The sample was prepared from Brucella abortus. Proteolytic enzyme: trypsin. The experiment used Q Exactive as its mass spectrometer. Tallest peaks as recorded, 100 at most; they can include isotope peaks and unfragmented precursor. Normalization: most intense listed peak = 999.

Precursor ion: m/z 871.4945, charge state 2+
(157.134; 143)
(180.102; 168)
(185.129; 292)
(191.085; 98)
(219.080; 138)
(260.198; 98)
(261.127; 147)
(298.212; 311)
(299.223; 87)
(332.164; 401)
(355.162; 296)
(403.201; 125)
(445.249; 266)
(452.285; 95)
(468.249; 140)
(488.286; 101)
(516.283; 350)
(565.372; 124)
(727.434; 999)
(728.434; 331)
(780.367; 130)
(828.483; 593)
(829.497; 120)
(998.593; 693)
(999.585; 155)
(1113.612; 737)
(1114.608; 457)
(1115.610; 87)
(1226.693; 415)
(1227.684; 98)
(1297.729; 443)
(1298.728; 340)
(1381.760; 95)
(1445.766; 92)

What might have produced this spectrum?
ALIM(ox)ALDGLTPEQILK
Assignment confidence: 99%

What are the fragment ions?
157.134 a2
185.129 b2
191.085 int(M(ox)A-CO)
219.080 int(M(ox)A)
260.198 y2
261.127 int(IM(ox))
298.212 b3
332.164 int(IM(ox)A)
355.162 int(PEQ)
445.249 b4
452.285 b5-CH4SO
488.286 a5
516.283 b5
565.372 b6-CH4SO
727.434 y6
728.434 y6 13C
828.483 y7
998.593 y9
1113.612 y10
1114.608 y10 13C
1115.610 y10 13C2
1226.693 y11
1297.729 y12
1298.728 y12 13C

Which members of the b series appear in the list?
b2, b3, b4 and b5.